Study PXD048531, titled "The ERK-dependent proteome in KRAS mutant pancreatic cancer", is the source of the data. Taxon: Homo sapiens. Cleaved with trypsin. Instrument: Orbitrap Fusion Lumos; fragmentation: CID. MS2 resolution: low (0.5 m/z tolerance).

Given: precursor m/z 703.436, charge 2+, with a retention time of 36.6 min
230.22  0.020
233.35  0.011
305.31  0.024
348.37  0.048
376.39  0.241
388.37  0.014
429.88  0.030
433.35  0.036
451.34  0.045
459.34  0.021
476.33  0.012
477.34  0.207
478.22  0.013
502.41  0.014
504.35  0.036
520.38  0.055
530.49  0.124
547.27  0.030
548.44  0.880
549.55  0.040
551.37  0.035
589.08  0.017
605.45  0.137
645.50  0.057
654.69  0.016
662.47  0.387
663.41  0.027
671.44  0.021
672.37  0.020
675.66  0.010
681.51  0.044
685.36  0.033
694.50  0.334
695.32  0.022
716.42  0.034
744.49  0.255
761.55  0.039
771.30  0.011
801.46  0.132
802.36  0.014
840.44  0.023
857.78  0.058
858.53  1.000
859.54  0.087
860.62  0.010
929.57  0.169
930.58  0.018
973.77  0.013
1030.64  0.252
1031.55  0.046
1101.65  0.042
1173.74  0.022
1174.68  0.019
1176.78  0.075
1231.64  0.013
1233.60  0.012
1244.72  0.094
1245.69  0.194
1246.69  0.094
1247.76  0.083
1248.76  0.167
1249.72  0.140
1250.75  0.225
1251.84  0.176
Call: [+304.2071]-ATAPVGGPK[+304.2071] (0.99)
Mods: a TMTpro tag on the N-terminus and a TMTpro tag on K9
Calculated monoisotopic mass: 1404.8586 Da
Bond coverage: 8 of 8
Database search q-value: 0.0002
Source protein: Aurora kinase A (AURKA, O14965)
Protein positions: 15-23
Fragment ions:
- y1 +K[+304.2071], 451.34
- y2 +P, 548.44
- y3 +G, 605.45
- y4 +G, 662.47
- y5 +V, 761.55
- y6 +P, 858.53
- y6(2+), 429.88
- y7 +A, 929.57
- y8 +T, 1030.64
- b1 +[+304.2071]-A, 376.39
- b2 +T, 477.34
- b5 +APV, 744.49
- b6 +G, 801.46
- y1-18, 433.35
- b2-18, 459.34
- b7-18, 840.44
- a1, 348.37
- a3, 520.38
- a5, 716.42
- y2-18 or b3-18, 530.49
- p-18(2+), 694.50
- b2 13C, 478.22
- y2 13C, 549.55
- y4 13C, 663.41
- b6 13C, 802.36
- y6 13C, 859.54
- y7 13C, 930.58
- y8 13C, 1031.55